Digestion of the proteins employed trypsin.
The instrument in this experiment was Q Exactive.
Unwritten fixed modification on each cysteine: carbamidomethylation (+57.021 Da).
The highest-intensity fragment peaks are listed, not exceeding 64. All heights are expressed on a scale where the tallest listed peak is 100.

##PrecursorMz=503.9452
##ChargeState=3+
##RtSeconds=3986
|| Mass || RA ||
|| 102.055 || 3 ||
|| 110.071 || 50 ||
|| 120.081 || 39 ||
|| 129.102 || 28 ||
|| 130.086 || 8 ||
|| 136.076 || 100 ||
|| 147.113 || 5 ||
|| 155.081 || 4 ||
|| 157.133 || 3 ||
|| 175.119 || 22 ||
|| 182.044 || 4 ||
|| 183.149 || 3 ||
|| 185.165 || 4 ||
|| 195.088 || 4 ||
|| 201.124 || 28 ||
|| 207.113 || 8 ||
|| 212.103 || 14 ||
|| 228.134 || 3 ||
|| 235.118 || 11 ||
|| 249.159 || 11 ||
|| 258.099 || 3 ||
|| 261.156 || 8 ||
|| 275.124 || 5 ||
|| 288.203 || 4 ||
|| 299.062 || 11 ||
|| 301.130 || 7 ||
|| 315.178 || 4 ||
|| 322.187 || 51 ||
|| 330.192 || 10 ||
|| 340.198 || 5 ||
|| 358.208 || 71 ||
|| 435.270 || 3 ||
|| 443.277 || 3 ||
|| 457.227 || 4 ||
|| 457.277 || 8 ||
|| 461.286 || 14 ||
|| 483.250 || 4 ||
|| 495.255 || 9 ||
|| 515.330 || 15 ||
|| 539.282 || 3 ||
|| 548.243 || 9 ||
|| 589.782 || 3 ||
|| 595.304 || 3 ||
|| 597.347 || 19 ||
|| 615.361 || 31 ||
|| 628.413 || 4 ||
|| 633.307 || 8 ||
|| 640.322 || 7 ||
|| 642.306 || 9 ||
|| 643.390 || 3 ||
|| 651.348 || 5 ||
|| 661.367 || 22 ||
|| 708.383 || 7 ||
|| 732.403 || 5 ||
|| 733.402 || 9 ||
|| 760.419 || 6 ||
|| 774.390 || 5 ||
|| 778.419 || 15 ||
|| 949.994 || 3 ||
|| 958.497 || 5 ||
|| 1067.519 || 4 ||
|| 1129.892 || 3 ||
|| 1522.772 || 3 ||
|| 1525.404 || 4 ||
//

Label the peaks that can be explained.
mz,ion
110.071,immonium H
120.081,immonium F
129.102,y(1)-H2O+
130.086,y(1)-NH3+
136.076,immonium Y
147.113,y(1)+
155.081,internal PG
212.103,internal PN
235.118,b(2)+
261.156,y(2)+
330.192,b(3)-H2O+
340.198,y(3)-H2O+
358.208,y(3)+
443.277,b(4)-H2O+
457.277,y(4)+
461.286,b(4)+
597.347,b(6)-H2O+
615.361,b(6)+
661.367,y(6)+
732.403,y(7)+
760.419,b(7)-H2O+
778.419,b(7)+

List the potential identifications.
1) HPILPGYAGFVPNK: 99%